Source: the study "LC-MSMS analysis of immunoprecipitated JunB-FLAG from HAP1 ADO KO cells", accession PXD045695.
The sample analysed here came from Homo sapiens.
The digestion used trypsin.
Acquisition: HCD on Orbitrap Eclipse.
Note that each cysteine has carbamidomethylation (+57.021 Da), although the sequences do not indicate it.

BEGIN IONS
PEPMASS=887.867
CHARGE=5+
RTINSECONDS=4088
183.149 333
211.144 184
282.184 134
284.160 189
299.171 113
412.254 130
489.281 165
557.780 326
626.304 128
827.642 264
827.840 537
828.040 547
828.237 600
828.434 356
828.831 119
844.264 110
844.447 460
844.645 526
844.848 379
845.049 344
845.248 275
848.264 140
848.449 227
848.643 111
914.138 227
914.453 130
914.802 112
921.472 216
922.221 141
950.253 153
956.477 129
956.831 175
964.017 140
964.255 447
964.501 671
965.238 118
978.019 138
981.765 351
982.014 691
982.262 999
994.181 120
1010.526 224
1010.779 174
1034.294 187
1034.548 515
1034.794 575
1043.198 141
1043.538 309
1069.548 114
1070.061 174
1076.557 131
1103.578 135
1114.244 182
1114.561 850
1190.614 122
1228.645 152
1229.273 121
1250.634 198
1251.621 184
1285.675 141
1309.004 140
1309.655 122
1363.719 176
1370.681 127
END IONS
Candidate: LSTPIAGLDNINVFLKACEQIGLKEAQLFHPGDLQDLSNR [tentative, 60%]
Precursor neutral mass: 4434.299 Da
Peaks accounted for: int(PIA) (282.184); b3-H2O (284.160); int(QIG) (299.171); int(QIGL) (412.254); y4 (489.281); y10^2+ (557.780); y11^2+ (626.304); y7-NH3 (828.434); y25^3+ (956.477); b18^2+ (964.501); y26^3+ (994.181); y27^3+ (1043.198); y27^3+ M+1 (1043.538); y19^2+ (1069.548); y29^3+ (1114.244); y10 (1114.561); y11 (1251.621)